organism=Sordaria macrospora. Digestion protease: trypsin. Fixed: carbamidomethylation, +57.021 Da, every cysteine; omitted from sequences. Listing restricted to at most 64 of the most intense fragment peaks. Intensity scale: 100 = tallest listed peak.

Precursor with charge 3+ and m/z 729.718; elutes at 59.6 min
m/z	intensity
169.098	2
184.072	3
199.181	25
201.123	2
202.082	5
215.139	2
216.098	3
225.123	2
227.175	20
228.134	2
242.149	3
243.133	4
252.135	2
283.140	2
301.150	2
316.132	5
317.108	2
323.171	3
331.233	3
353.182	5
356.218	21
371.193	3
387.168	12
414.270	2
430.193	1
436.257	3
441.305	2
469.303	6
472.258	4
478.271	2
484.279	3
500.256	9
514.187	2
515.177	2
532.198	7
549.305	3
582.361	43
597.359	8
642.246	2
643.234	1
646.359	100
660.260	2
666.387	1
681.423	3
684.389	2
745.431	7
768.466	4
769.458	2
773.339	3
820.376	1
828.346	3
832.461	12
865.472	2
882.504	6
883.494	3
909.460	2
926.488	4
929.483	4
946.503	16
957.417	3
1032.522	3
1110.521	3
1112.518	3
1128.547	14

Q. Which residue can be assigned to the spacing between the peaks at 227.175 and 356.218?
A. They sit 129.043 apart, and that matches glutamate (E) (residue mass 129.043).

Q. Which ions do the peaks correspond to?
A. y(3) +ALK at 331.233 | y(4) +M(+15.99) at 478.271 | y(5) +A at 549.305 | y(6) +P at 646.359 | y(7) +V at 745.431 | y(8) +S at 832.461 | y(9) +N at 946.503 | b(2) +LI at 227.175 | b(3) +E at 356.218 | b(4) +L at 469.303 | b(5) +Q at 597.359 | b(6) +S at 684.389 | b(8) +QN at 926.488 | b(10) +SD at 1128.547 | y(4)-CH4SO at 414.270 | y(6)-CH4SO at 582.361 | y(9)-CH4SO at 882.504 | y(9)-NH3 at 929.483 | b(6)-H2O at 666.387 | b(8)-NH3 at 909.460 | a(2) at 199.181 | a(4) at 441.305 | PA internal at 169.098 | NS-H2O internal at 184.072 | NS internal at 202.082 | IE-CO internal at 215.139 | QS internal at 216.098 | IE-H2O internal at 225.123 | IN internal at 228.134 | LQ internal at 242.149 | IE internal at 243.133 | NSV-H2O internal at 283.140 | NSV internal at 301.150 | PAM(+15.99) internal at 316.132 | NSD internal at 317.108 | ELQ-H2O internal at 353.182 | ELQ internal at 371.193 | PAM(+15.99)A internal at 387.168 | NSDI internal at 430.193 | IELQ internal at 484.279 | PAM(+15.99)AL internal at 500.256

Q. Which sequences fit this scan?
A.
- LIELQSQNSDINSVPAM(+15.99)ALK (confidence 0.99)

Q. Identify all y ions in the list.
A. y3, y4, y5, y6, y7, y8 and y9.

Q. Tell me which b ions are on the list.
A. b2, b3, b4, b5, b6, b8 and b10.